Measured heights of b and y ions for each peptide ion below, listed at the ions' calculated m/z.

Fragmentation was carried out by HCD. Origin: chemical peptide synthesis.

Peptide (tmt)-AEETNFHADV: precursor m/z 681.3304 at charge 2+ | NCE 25
pk 1058.510 2 b7
pk 921.452 33 b6
pk 803.368 1 y7
pk 774.383 13 b5
pk 660.340 2 b4
pk 622.791 100 b9²⁺
pk 588.278 4 y5
pk 565.277 87 b8²⁺
pk 559.292 3 b3
pk 529.759 97 b7²⁺
pk 441.209 18 y4
pk 430.250 2 b2
pk 304.150 1 y3
pk 301.207 1 b1

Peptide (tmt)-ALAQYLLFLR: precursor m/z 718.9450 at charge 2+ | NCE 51
pk 1023.599 1 y8
pk 889.534 5 b6
pk 824.503 2 y6
pk 776.450 31 b5
pk 661.440 2 y5
pk 613.387 100 b4
pk 548.355 3 y4
pk 485.328 67 b3
pk 435.271 7 y3
pk 414.291 56 b2
pk 301.207 68 b1
pk 288.203 7 y2
pk 175.119 55 y1

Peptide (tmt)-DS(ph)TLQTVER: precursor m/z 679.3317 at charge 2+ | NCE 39
pk 854.386 6 b5
pk 846.468 22 y7
pk 745.420 11 y6
pk 726.327 7 b4
pk 632.336 11 y5
pk 613.243 4 b3
pk 512.195 5 b2
pk 504.278 14 y4
pk 403.230 10 y3
pk 345.197 59 b1
pk 304.162 12 y2
pk 175.119 100 y1

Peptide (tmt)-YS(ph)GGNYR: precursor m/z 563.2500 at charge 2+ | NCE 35
pk 951.381 12 b6
pk 788.318 25 b5
pk 733.266 5 y6
pk 674.275 5 b4
pk 566.268 100 y5
pk 560.232 12 b2
pk 509.247 14 y4
pk 452.225 7 y3
pk 393.234 37 b1
pk 338.182 20 y2
pk 175.119 80 y1